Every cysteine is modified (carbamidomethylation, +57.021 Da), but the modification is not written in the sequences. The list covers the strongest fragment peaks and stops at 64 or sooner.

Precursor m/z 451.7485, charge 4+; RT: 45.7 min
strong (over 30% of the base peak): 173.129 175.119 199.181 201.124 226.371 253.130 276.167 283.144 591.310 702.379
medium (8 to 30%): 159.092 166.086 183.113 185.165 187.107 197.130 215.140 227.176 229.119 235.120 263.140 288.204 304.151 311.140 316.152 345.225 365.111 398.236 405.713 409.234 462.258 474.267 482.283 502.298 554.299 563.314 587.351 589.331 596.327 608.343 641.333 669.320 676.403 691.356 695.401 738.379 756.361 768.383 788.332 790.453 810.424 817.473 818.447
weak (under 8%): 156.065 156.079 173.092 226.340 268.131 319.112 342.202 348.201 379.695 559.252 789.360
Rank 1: DVKPDNVLLDVNGHIR (confidence 0.99)
Mods: none
Chemical formula: C78H130N24O25
Theoretical neutral mass: 1802.9639 Da
Share of listed intensity explained: 16%
Bond coverage: 9 of 15
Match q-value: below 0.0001
Taxon: Homo sapiens
Observed mass: 1802.965 Da
Order not shown by the fragments: D1-N6, G13-H14
Peak assignments: 175.119 is y1, 810.424 is y7, 596.327 is y5, 669.320 is b6, 187.107 is a2, 768.383 is b7, 462.258 is y8^2, 695.401 is y6, 482.283 is y4, 288.204 is y2, 405.713 is y7^2, 348.201 is y6^2

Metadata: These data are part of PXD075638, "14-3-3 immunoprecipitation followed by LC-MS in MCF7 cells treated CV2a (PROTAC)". Sample origin: Homo sapiens. The sample: strain: MCF7; material: cells; extract: pan-14-3-3 immunoprecipitation. The protein sample was treated with trypsin for digestion. Mass spectrometer: Orbitrap Exploris 480. Fragmentation method: HCD.